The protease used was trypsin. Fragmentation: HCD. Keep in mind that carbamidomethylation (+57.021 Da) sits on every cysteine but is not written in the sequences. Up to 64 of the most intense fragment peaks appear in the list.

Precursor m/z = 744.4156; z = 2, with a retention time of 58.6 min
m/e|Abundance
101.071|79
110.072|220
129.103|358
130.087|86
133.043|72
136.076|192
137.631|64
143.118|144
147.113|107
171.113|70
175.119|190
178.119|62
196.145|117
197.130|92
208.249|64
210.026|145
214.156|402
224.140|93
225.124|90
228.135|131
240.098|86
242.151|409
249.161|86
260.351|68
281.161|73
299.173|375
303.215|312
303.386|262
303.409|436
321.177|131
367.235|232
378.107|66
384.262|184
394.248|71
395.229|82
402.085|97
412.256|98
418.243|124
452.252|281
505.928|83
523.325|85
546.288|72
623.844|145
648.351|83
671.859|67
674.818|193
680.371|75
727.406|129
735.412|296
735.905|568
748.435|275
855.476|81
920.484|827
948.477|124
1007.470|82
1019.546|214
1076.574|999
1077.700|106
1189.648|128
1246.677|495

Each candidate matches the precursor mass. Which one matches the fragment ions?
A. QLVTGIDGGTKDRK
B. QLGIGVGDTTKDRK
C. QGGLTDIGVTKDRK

B: QLGIGVGDTTKDRK.

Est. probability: 99%
Matched peaks:
| m/z | ion |
|---|---|
| 101.071 | a1 |
| 129.103 | y1-H2O |
| 130.087 | y1-NH3 |
| 143.118 | int. LG-CO |
| 147.113 | y1 |
| 171.113 | int. LG |
| 214.156 | a2 |
| 224.140 | b2-H2O |
| 225.124 | b2-NH3 |
| 228.135 | int. GIG |
| 242.151 | b2 |
| 281.161 | b3-H2O |
| 299.173 | b3 |
| 303.215 | y2 |
| 384.262 | a4 |
| 394.248 | b4-H2O |
| 395.229 | b4-NH3 |
| 412.256 | b4 |
| 418.243 | y3 |
| 452.252 | b5-NH3 |
| 623.844 | y12²⁺ |
| 735.412 | prec-H2O²⁺ |
| 735.905 | prec-NH3²⁺ |
| 748.435 | y6 |
| 920.484 | y8 |
| 1019.546 | y9 |
| 1076.574 | y10 |
| 1189.648 | y11 |
| 1246.677 | y12 |